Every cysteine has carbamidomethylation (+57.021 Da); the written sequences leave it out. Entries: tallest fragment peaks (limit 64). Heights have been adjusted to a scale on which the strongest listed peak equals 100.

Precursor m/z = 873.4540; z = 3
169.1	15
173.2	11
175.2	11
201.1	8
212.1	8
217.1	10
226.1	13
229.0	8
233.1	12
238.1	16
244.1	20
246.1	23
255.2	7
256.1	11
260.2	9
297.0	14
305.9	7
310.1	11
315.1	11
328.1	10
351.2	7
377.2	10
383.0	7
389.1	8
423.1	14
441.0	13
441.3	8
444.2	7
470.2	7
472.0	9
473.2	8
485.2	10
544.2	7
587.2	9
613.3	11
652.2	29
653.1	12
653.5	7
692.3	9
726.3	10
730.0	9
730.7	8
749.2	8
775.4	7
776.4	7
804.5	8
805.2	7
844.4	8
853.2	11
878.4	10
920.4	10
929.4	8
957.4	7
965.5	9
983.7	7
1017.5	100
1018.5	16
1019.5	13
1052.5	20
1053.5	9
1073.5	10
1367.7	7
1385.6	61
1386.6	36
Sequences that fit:
- [+43.0058]-VTASGPGLSTYGVPASLPVEFAIDAR: 40%
- anything else: 60%
Observed mass: 2617.340 Da
What each peak is:
169.1	15 (none)
173.2	11 (none)
175.2	11 (y(1))
201.1	8 (none)
212.1	8 (none)
217.1	10 (none)
226.1	13 (b(2)-H2O)
229.0	8 (y(2)-NH3)
233.1	12 (none)
238.1	16 (none)
244.1	20 (b(2))
246.1	23 (y(2))
255.2	7 (none)
256.1	11 (none)
260.2	9 (none)
297.0	14 (none)
305.9	7 (none)
310.1	11 (none)
315.1	11 (b(3))
328.1	10 (none)
351.2	7 (none)
377.2	10 (none)
383.0	7 (none)
389.1	8 (none)
423.1	14 (none)
441.0	13 (none)
441.3	8 (b(5)-H2O)
444.2	7 (none)
470.2	7 (none)
472.0	9 (none)
473.2	8 (none)
485.2	10 (none)
544.2	7 (none)
587.2	9 (none)
613.3	11 (b(7))
652.2	29 (none)
653.1	12 (none)
653.5	7 (none)
692.3	9 (y(6))
726.3	10 (b(8))
730.0	9 (none)
730.7	8 (none)
749.2	8 (none)
775.4	7 (none)
776.4	7 (none)
804.5	8 (none)
805.2	7 (none)
844.4	8 (none)
853.2	11 (y(16)^2+)
878.4	10 (none)
920.4	10 (y(8))
929.4	8 (none)
957.4	7 (none)
965.5	9 (none)
983.7	7 (none)
1017.5	100 (y(9))
1018.5	16 (y(9) isotope)
1019.5	13 (none)
1052.5	20 (none)
1053.5	9 (none)
1073.5	10 (b(22)^2+)
1367.7	7 (y(13)-H2O)
1385.6	61 (y(13))
1386.6	36 (y(13) isotope)

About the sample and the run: Protein digestion was performed with trypsin. Fragmentation: HCD. Expect fragment mass errors of up to 0.5 m/z.